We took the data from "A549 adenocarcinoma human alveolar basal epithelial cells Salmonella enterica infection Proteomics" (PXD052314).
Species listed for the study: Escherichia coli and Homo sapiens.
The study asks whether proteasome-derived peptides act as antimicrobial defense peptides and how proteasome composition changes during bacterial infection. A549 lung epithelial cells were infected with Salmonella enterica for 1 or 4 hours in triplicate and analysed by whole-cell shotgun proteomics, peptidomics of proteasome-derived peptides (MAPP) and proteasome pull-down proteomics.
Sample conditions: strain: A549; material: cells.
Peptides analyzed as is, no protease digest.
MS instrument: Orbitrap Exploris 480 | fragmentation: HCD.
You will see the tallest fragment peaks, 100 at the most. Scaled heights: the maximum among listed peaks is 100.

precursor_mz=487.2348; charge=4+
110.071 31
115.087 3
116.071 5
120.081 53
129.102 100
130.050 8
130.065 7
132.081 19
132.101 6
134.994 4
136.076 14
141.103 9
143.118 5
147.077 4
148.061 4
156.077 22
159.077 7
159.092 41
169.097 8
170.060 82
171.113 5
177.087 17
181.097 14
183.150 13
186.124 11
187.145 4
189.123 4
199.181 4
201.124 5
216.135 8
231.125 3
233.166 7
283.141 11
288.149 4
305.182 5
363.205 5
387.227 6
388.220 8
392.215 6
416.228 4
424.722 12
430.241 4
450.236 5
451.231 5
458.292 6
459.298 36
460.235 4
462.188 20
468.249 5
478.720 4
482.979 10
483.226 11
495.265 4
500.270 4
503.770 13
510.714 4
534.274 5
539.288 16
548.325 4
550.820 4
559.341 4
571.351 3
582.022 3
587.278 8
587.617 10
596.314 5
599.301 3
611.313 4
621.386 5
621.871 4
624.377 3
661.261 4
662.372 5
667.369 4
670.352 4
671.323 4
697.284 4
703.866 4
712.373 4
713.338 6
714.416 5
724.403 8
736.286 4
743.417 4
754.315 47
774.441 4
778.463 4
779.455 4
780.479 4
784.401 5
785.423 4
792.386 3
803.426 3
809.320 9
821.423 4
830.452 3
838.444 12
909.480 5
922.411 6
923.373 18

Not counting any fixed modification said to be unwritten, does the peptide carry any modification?
No.

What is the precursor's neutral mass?
That works out to 1944.910 Da: (m/z − 1.00728) × 4.

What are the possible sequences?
{"WGDRYFDPANGKFSKSA": "99%"}

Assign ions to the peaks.
120.081  immonium F
136.076  immonium Y
159.077  y2-H2O
159.092  immonium W
177.087  y2
283.141  int(PAN)
305.182  y3
363.205  int(KFS)
392.215  y4
450.236  int(FSKS)
462.188  b7-NH3²⁺
482.979  p-NH3⁴⁺
483.226  p-NH3⁴⁺ 13C
503.770  y10²⁺
510.714  b8-NH3²⁺
539.288  y5
587.278  y16³⁺
587.617  y16³⁺ 13C
667.369  y6
724.403  y7
821.423  y8-NH3
838.444  y8
909.480  y9
923.373  b7-NH3

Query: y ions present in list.
y2, y3, y4, y5, y6, y7, y8, y9, y10 and y16.